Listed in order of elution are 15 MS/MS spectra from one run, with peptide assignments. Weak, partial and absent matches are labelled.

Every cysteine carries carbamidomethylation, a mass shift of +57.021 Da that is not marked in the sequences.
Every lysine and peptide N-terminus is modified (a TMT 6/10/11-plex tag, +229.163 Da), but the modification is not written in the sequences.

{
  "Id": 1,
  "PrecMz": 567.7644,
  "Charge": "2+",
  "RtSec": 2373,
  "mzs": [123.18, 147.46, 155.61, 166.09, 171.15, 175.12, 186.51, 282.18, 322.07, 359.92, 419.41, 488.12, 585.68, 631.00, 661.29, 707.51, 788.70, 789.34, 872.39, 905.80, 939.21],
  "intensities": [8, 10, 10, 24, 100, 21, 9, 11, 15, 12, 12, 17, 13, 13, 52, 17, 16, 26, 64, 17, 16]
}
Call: unassigned
Measured neutral mass: 1133.514 Da

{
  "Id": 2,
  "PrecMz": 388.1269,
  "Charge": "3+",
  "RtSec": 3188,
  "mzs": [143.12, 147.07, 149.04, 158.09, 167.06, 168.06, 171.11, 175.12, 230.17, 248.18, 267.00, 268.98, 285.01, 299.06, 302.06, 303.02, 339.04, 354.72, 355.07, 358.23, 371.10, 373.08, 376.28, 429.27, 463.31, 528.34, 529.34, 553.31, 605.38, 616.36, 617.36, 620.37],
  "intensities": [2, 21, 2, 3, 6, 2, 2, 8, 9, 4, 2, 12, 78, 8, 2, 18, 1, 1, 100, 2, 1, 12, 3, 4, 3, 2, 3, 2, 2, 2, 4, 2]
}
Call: no reliable match
Measured neutral mass: 1161.359 Da

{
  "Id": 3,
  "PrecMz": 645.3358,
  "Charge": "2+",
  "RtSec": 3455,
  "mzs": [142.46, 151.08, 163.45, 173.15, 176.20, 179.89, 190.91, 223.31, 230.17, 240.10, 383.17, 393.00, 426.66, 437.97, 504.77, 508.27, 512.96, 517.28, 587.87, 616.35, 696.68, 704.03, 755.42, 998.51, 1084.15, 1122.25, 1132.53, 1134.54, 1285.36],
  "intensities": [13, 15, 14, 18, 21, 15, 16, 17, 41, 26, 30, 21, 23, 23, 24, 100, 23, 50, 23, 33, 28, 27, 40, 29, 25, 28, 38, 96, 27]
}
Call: not identified
Measured neutral mass: 1288.657 Da

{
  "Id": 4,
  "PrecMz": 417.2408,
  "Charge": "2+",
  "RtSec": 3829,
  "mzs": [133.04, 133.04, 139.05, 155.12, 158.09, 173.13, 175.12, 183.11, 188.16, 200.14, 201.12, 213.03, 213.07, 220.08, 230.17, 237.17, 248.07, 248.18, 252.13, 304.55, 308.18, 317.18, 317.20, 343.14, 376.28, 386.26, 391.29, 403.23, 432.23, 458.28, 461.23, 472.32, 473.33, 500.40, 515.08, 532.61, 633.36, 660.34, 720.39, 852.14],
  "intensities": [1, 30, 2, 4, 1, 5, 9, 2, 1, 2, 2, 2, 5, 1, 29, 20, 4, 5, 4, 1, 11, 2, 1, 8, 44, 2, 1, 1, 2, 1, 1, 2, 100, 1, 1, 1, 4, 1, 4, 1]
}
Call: no reliable match
Measured neutral mass: 832.467 Da

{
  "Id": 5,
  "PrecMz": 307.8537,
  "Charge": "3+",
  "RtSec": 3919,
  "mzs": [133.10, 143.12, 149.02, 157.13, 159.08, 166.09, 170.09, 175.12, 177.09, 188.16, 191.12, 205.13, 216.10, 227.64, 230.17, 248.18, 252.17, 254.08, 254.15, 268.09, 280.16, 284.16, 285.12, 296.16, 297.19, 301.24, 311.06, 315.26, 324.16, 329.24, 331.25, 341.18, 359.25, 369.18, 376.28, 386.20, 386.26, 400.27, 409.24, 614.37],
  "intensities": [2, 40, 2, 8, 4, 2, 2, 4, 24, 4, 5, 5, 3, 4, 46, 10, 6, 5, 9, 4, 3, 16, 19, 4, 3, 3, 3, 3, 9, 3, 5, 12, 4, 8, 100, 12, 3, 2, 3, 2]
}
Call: no reliable match
Measured neutral mass: 920.539 Da

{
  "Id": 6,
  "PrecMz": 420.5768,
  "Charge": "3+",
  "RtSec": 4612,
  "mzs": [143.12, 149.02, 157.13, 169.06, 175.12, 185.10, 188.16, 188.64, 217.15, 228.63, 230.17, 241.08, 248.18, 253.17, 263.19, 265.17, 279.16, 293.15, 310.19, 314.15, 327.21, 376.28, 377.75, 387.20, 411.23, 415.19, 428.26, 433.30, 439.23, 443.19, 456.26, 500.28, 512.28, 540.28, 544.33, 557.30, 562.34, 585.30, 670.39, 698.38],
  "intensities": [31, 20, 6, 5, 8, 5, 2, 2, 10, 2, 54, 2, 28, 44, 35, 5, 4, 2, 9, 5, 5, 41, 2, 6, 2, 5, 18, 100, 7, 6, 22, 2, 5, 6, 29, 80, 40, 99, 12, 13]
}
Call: not identified
Measured neutral mass: 1258.709 Da

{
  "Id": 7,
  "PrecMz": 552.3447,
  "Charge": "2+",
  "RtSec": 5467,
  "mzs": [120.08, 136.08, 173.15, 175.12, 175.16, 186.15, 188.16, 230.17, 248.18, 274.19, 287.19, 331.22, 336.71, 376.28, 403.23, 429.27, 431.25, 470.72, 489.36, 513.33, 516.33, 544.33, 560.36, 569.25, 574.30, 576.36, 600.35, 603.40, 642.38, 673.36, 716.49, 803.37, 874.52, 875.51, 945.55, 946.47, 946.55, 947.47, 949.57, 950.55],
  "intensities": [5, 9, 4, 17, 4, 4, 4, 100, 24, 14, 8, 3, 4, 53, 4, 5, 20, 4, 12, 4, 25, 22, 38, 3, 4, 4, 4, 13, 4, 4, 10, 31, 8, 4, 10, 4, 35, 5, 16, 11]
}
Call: none found
Measured neutral mass: 1102.675 Da

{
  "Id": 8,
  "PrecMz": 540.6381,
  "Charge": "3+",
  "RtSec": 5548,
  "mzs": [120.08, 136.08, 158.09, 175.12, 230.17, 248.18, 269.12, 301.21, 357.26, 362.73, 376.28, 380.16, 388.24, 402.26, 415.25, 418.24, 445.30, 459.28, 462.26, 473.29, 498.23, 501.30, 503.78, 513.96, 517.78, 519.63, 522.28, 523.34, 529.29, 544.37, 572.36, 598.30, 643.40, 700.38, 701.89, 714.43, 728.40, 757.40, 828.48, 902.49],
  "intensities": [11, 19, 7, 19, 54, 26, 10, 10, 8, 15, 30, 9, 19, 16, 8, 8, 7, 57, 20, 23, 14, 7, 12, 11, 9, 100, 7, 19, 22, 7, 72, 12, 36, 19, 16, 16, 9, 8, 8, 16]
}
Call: no confident match
Measured neutral mass: 1618.892 Da

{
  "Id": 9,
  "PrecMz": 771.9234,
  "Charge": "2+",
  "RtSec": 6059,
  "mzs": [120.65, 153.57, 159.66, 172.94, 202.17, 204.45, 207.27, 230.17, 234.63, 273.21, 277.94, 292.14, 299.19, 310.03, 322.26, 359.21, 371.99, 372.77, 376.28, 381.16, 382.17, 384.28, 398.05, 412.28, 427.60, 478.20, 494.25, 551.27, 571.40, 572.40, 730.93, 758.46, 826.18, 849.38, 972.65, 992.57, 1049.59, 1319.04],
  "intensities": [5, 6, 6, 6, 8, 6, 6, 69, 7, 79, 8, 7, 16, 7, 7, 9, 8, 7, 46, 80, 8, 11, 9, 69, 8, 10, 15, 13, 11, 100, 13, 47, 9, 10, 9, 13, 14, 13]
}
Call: no confident match
Measured neutral mass: 1541.832 Da

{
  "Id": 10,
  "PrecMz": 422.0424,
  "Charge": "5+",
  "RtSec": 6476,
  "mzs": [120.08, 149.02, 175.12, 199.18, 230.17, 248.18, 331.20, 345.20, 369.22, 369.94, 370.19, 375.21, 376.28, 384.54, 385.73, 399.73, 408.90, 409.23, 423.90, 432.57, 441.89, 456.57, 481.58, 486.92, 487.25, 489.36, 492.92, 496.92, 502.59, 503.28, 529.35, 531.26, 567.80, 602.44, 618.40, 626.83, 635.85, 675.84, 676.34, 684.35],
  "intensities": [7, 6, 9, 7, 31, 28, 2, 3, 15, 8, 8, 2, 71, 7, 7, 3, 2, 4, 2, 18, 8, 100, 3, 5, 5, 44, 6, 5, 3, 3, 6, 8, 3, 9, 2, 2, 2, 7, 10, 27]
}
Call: RGFFREETDHLIK, high
Calculated monoisotopic mass: 2105.1788 Da
Intensity explained: 68%
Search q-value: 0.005
Protein match: Myotubularin-related protein 12 (MTMR12, Q9C0I1)
Measured neutral mass: 2105.176 Da
Fragment matches:
376.28	y1
489.36	y2
602.44	y3
369.22	b4²⁺
384.54	b7³⁺
626.83	b8²⁺
684.35	b9²⁺
456.57	b9³⁺
503.28	b6-NH3²⁺
567.80	b7-NH3²⁺
675.84	b9-NH3²⁺
120.08	imm. F
230.17	whole tag
676.34	b9-NH3²⁺+i

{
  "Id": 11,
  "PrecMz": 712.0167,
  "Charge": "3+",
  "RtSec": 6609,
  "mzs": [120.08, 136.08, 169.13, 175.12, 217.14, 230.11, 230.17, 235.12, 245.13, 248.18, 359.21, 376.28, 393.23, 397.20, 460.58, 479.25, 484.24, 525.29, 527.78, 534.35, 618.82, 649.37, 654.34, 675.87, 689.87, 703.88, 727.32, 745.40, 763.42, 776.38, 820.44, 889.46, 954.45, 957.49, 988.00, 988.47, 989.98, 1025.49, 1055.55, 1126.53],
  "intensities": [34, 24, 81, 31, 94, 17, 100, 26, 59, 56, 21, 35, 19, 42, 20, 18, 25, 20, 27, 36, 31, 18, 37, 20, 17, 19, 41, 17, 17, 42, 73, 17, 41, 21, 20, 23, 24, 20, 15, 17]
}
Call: unassigned
Measured neutral mass: 2133.028 Da

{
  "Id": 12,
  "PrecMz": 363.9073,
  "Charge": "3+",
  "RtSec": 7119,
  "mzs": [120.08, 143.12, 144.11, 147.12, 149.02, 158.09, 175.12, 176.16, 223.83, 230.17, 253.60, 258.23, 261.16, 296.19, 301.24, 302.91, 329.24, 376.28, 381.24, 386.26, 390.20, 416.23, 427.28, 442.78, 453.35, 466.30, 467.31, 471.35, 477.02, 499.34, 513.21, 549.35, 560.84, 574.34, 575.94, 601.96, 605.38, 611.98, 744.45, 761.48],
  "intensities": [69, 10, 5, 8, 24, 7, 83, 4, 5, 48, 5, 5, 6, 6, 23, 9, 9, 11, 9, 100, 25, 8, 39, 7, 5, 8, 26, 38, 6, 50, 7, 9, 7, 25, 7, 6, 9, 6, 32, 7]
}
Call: VGLFLRR, low
Measured neutral mass: 1088.700 Da
Fragment matches:
175.12	y1
296.19	y4²⁺
761.48	y6
381.24	y6²⁺
329.24	b1
386.26	b2
499.34	b3
158.09	y1-NH3
427.28	y3-NH3
574.34	y4-NH3
744.45	y6-NH3
301.24	a1
471.35	a3
261.16	internal LF
120.08	imm. F
230.17	whole tag

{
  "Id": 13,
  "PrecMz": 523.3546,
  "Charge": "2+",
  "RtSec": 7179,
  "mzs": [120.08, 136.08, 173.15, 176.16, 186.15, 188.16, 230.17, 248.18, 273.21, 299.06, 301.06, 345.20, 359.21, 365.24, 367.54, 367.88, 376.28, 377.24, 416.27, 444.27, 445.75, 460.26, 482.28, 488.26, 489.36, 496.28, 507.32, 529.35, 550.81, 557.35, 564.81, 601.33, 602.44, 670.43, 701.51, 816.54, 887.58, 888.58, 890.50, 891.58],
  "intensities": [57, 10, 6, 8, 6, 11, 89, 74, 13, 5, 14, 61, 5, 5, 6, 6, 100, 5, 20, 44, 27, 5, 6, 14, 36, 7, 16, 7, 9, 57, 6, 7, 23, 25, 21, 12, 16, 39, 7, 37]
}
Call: no reliable match
Measured neutral mass: 1044.695 Da

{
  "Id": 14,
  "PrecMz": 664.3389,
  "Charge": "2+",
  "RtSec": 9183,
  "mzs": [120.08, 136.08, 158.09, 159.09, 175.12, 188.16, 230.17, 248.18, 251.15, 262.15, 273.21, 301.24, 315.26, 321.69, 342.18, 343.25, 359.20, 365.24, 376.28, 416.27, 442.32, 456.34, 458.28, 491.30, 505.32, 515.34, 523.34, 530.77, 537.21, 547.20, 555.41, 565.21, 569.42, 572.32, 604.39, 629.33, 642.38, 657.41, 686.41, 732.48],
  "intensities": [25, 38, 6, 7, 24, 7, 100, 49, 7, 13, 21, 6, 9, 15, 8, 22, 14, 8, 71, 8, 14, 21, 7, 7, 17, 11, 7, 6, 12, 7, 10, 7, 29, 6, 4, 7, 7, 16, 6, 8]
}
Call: none found
Measured neutral mass: 1326.663 Da

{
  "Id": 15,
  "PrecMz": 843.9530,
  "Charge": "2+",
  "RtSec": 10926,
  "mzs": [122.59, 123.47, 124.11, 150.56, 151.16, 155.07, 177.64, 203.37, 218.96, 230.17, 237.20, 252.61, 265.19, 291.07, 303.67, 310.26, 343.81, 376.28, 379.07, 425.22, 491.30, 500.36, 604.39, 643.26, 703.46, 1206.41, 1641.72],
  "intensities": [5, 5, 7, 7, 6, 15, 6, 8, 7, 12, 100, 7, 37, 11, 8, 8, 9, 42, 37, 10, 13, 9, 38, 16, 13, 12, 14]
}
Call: unidentified
Measured neutral mass: 1685.891 Da

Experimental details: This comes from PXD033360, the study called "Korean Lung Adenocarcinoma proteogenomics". The sample was obtained from Homo sapiens. Sample conditions: material: lung tissue; clinical group: never-smoker lung adenocarcinoma without EGFR or ALK alteration; extract: tryptic peptides, high-pH reversed-phase fraction, global proteome; fraction: 6. Protein digestion was performed with trypsin. Peptides were fragmented with HCD and the spectra were recorded on Q Exactive.